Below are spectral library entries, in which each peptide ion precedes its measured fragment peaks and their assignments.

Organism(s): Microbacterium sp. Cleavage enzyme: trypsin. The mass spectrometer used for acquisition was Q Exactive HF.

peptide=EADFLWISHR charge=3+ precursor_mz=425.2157
mz:120.081 int:999 [Imm-F]
mz:141.102 int:89
mz:155.082 int:458
mz:159.091 int:426 [Imm-W]
mz:175.118 int:115 [y1]
mz:183.076 int:254 [b2-H2O]
mz:233.165 int:133
mz:235.108 int:257 [internal DF-CO]
mz:263.103 int:265 [internal DF]
mz:272.176 int:285
mz:399.211 int:601 [y3]
mz:512.294 int:579 [y4]
mz:698.370 int:438 [y5]
mz:811.454 int:95 [y6]
Chance of being right: 99%

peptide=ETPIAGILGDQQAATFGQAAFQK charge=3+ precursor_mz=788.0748
mz:183.133 int:111
mz:183.149 int:782 [internal PI-CO]
mz:185.165 int:393
mz:211.143 int:366 [internal PI]
mz:213.160 int:161
mz:219.114 int:97
mz:221.129 int:156
mz:244.092 int:121 [internal DQ]
mz:258.145 int:162 [y2-NH3]
mz:275.170 int:137 [y2]
mz:282.182 int:152 [internal PIA]
mz:284.200 int:109
mz:286.137 int:118 [internal LGD]
mz:301.113 int:111 [internal GDQ]
mz:310.140 int:186 [b3-H2O]
mz:339.201 int:168 [internal PIAG]
mz:395.228 int:111
mz:422.240 int:407 [y3]
mz:423.224 int:114 [b4-H2O]
mz:452.284 int:155 [internal PIAGI]
mz:493.275 int:317 [y4]
mz:494.266 int:105
mz:551.283 int:180 [b6-H2O]
mz:564.310 int:404 [y5]
mz:565.375 int:104
mz:682.373 int:187 [b7]
mz:749.390 int:999 [y7]
mz:795.451 int:112 [b8]
mz:896.467 int:428
mz:997.510 int:444 [y9]
mz:1068.541 int:376 [y10]
mz:1139.580 int:399 [y11]
Chance of being right: 99%

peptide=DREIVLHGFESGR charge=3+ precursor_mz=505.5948
mz:110.072 int:999 [Imm-H]
mz:110.080 int:37
mz:120.081 int:97 [Imm-F]
mz:136.076 int:34
mz:158.092 int:31 [y1-NH3]
mz:175.119 int:99 [y1]
mz:212.869 int:50
mz:215.139 int:80
mz:319.172 int:49 [y3]
mz:395.185 int:44 [y7 2+]
mz:404.129 int:28
mz:442.274 int:30
mz:486.267 int:31 [a4]
mz:513.281 int:29
mz:514.268 int:142 [b4]
mz:518.294 int:37
mz:529.308 int:53
mz:585.343 int:64
mz:595.284 int:147 [y5]
mz:612.346 int:43
mz:613.331 int:238 [b5]
mz:644.334 int:38
mz:645.341 int:48
mz:652.303 int:734 [y6]
mz:698.416 int:168 [a6]
mz:726.415 int:458 [b6]
mz:768.387 int:45
mz:789.363 int:106 [y7]
Chance of being right: 99%

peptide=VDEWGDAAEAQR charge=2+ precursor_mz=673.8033
mz:159.091 int:435 [Imm-W]
mz:169.097 int:48
mz:171.112 int:51
mz:175.119 int:146 [y1]
mz:187.107 int:136 [a2]
mz:212.981 int:72
mz:215.102 int:531 [b2]
mz:245.077 int:71 [internal DE]
mz:344.144 int:295 [b3]
mz:374.213 int:150 [y3]
mz:503.255 int:173 [y4]
mz:574.295 int:167 [y5]
mz:645.328 int:417 [y6]
mz:760.360 int:300 [y7]
mz:817.379 int:999 [y8]
mz:1003.460 int:444 [y9]
Chance of being right: 99%

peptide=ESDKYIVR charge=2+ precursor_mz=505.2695
mz:84.081 int:285 [Imm-K-NH3]
mz:102.055 int:118 [a1]
mz:129.102 int:840
mz:171.077 int:91
mz:175.119 int:562 [y1]
mz:189.088 int:77 [a2]
mz:213.883 int:86
mz:226.119 int:119
mz:253.893 int:82
mz:257.160 int:90 [y2-NH3]
mz:274.186 int:313 [y2]
mz:301.060 int:82
mz:387.270 int:591 [y3]
mz:496.265 int:274 [parent-H2O 2+]
mz:550.334 int:999 [y4]
mz:605.265 int:105
mz:678.426 int:276 [y5]
Chance of being right: 99%